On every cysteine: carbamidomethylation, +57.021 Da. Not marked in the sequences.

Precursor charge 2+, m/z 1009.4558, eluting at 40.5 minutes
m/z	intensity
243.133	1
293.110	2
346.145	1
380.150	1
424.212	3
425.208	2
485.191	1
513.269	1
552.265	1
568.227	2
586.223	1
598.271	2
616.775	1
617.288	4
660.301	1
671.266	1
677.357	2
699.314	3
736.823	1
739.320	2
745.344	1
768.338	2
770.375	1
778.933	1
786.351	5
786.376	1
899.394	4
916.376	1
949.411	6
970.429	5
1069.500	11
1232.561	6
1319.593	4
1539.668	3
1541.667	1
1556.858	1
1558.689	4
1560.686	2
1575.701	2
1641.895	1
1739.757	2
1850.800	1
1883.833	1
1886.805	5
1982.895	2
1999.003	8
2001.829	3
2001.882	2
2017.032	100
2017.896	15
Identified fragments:
  424.212 y3
  598.271 y5
  786.351 y7
  949.411 y8
  586.223 b5
  699.314 b6
  899.394 b8
  970.429 b9
  1069.500 b10
  1232.561 b11
  616.775 b11²⁺
  1319.593 b12
  660.301 b12²⁺
  1886.805 b17
  243.133 y2-H2O
  768.338 y7-H2O
  745.344 b14-H2O²⁺
  1739.757 b16-H2O
  2017.896 precursor
Ranking: {"TMDHTLAEAVYSTSSYEI": "very high"}
Chemical formula: C87H132N20O33S
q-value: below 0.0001

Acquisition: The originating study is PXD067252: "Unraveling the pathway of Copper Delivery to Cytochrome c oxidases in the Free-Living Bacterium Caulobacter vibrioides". Sample organism: Caulobacter vibrioides NA1000. Experimental condition: strain: NA1000; material: whole cells. Digestion enzyme: trypsin. Acquisition was done on timsTOF Pro.